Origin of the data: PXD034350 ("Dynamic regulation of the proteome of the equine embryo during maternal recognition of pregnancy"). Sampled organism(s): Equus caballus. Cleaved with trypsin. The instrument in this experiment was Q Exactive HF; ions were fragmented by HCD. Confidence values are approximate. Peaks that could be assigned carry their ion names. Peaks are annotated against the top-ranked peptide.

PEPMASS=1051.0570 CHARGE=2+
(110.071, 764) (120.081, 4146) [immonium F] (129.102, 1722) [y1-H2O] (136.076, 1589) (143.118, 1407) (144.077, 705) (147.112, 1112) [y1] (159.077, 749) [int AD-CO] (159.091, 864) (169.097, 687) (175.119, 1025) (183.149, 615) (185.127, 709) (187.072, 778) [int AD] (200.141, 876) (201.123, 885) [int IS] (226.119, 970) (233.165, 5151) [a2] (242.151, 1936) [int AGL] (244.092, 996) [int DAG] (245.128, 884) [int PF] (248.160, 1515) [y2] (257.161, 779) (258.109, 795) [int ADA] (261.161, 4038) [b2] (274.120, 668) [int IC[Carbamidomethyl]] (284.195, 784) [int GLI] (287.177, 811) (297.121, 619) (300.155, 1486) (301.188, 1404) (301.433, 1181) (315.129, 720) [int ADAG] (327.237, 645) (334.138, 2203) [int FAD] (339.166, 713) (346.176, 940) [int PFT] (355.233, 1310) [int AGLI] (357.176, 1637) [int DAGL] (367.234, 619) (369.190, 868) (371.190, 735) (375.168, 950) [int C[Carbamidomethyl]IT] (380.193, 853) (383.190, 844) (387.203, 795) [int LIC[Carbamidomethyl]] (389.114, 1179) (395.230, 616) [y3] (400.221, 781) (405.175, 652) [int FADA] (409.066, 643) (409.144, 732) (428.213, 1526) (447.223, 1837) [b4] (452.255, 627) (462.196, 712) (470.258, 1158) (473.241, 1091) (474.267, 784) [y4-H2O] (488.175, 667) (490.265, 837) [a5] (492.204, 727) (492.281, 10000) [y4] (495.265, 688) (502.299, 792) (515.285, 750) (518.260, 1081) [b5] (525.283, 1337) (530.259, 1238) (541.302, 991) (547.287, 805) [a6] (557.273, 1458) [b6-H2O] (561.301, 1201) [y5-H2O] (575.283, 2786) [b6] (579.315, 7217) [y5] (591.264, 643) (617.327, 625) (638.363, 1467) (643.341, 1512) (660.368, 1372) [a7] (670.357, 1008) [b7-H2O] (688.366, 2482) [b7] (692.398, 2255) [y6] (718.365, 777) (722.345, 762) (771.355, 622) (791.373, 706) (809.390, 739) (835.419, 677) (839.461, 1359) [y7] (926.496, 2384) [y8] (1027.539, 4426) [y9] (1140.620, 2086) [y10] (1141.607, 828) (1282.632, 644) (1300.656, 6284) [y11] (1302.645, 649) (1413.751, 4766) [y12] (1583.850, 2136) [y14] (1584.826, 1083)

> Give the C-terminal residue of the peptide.
Residue: lysine (K).

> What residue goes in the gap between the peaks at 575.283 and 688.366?
The gap equals 113.083 and corresponds to leucine or isoleucine (L/I), which has a residue mass of 113.084.

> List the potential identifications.
LFADAGLIC[Carbamidomethyl]ITSFISPFTK, firm, 99%

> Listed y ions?
y1, y2, y3, y4, y5, y6, y7, y8, y9, y10, y11, y12 and y14.

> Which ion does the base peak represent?
m/z 492.281 = y4; the last 4 residues (PFTK), charge 1+.